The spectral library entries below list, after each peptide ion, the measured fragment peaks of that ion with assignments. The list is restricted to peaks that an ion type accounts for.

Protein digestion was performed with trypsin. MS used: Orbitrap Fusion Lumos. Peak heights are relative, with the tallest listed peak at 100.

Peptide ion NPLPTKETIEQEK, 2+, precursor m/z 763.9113
129.102, 12 [y1-H2O+] / 147.113, 12 [y1+] /
195.077, 11 [b2-NH3+] / 212.103, 19 [b2+] /
307.177, 15 [b3-H2O+] / 308.162, 40 [b3-NH3+] /
325.188, 34 [b3+] / 386.204, 15 [y3-H2O+] /
601.817, 18 [y10++] / 755.399, 18 [p-NH3++] /
876.439, 13 [y7+] / 1105.569, 12 [y9+] /
1184.627, 11 [y10-H2O+] / 1202.627, 100 [y10+]
Match probability: 99%